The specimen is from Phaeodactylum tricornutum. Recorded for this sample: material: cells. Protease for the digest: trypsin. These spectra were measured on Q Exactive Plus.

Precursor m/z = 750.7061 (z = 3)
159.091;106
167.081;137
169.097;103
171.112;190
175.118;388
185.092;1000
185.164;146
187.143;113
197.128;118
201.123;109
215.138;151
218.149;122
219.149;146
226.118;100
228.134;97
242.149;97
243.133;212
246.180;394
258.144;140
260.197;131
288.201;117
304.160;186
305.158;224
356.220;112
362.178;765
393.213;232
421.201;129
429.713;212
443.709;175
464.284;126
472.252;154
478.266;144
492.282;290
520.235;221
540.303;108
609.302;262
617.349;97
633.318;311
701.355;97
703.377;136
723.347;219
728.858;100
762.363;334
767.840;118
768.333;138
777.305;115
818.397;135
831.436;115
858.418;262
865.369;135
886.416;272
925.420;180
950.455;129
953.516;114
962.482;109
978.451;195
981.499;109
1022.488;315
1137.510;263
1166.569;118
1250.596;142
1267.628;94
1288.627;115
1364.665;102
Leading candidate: VRTDHNYPTGFMDVVELEK
Assignment confidence: 90%
PTMs: none
Chemical formula: C99H152N26O32S
Precursor mass error: +7.9 ppm
Matched intensity: 29%
Bonds covered: 10 of 18
From protein: 40S ribosomal protein S4 (PHATRDRAFT_17324, B7FNY3)
Order not fixed by the main ion series: V1-D4, G10-F11, V15-K19
Labelled peaks:
ion	m/z
b6++	362.178
b7	886.416
b5	609.302
a7	858.418
b5++	305.158
b6	723.347
b7++	443.709
b4	472.252
y11-NH3	1250.596
y2-H2O	258.144
y10	1166.569
b13++	767.840
b11	1288.627
y7	831.436
y8	962.482
y12	1364.665
y5	617.349
y11	1267.628